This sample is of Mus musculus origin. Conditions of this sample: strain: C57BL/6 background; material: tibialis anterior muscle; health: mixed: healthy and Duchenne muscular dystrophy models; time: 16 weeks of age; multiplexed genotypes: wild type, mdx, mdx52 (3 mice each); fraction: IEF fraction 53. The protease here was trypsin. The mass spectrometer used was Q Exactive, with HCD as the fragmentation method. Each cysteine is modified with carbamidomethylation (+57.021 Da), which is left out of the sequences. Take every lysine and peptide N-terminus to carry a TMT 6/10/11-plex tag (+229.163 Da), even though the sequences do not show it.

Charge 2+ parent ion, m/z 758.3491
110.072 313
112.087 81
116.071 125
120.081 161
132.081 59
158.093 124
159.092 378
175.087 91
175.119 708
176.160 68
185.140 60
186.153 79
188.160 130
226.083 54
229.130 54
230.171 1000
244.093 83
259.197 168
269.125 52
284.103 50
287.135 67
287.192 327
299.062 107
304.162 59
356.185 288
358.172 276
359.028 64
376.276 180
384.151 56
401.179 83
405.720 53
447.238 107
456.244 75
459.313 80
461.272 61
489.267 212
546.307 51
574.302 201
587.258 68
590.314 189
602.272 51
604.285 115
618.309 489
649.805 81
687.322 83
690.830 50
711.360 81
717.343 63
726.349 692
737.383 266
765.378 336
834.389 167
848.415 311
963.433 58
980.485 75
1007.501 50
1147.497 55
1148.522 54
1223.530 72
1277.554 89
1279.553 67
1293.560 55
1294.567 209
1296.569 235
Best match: GW(+15.99)EFM(+15.99)WNER (confidence 90%)
Monoisotopic mass: 1514.6815 Da
Precursor error: +1.4 ppm
Share of listed intensity explained: 61%
Cleavages seen: 7 of 8
Measured neutral mass: 1514.684 Da
Fragment annotation: 230.17 whole tag, 175.12 y1, 726.35 prec-CH4SO(2+), 618.31 b3, 159.09 W immonium, 765.38 b4, 287.19 b1, 848.42 b5-CH4SO, 737.38 a4, 489.27 b2, 590.31 a3, 259.20 a1, 834.39 y6-CH4SO, 120.08 F immonium, 158.09 y1-NH3, 604.29 y4, 687.32 y5-CH4SO, 401.18 y3-NH3, 112.09 R-NH3 immonium, 587.26 y4-NH3, 287.14 y2-NH3, 461.27 a2, 304.16 y2, 963.43 y7-CH4SO